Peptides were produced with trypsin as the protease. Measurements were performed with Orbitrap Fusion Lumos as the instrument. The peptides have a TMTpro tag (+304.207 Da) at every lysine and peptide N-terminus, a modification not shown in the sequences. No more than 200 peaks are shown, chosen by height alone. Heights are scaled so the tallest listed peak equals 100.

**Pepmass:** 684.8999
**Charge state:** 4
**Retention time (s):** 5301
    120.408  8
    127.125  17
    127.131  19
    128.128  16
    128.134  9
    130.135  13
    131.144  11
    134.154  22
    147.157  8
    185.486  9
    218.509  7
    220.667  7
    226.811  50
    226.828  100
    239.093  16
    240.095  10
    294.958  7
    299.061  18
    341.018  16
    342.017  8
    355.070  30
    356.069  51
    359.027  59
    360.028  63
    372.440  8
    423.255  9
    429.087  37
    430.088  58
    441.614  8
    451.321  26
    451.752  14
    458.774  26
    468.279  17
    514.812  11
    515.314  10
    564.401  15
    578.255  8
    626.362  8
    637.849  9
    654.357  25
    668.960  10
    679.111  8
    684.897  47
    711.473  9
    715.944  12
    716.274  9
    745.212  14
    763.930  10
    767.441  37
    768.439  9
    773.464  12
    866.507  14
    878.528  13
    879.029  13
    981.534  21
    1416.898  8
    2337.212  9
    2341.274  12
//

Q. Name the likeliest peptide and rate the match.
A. {"YWLVDPLDGTKEFIK": "99%"}

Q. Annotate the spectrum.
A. 127.125 reporter, 127.131 reporter, 128.128 reporter, 128.134 reporter, 130.135 reporter, 131.144 reporter, 134.154 reporter, 451.321 y1, 468.279 b1, 564.401 y2, 626.362 a2, 654.357 b2, 684.897 parent++++, 711.473 y3, 715.944 y7++, 767.441 b3, 768.439 b3 13C, 773.464 y8++, 866.507 b4, 878.528 y10++, 879.029 y10++ 13C, 981.534 b5

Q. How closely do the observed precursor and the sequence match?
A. The error is -0.5 ppm relative to the theoretical m/z of 684.9003.

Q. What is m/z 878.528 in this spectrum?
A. The peak at m/z 878.528 belongs to y10++, i.e. the last 10 residues (PLDGTKEFIK), charge 2+.